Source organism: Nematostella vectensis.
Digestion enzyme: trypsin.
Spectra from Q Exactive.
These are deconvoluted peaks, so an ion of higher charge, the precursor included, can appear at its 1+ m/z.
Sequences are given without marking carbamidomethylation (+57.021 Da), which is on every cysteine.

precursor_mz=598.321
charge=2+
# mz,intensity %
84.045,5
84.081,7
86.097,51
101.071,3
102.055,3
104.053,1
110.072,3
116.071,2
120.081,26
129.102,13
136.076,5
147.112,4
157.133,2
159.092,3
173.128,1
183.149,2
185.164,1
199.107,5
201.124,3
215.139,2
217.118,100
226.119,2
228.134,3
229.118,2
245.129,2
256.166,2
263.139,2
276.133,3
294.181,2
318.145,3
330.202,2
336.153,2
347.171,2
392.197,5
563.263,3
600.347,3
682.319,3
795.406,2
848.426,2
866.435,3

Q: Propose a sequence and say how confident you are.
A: {"TSFFQALAIPT": "99%"}

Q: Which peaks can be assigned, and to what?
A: 217.118 -> y2; 330.202 -> y3; 336.153 -> b3; 682.319 -> b6; 795.406 -> b7; 866.435 -> b8; 102.055 -> y1-H2O; 199.107 -> y2-H2O; 318.145 -> b3-H2O; 848.426 -> b8-H2O; 256.166 -> ALA internal; 276.133 -> FQ internal; 347.171 -> FQA internal; 84.045 -> imm(Q-NH3); 86.097 -> imm(L/I); 101.071 -> imm(Q); 120.081 -> imm(F)

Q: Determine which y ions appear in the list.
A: y2 and y3.

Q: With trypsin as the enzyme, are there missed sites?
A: No, none.

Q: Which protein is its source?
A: 60S acidic ribosomal protein P0 (NEMVEDRAFT_v1g237425, A7SQ36), residues 135 to 145.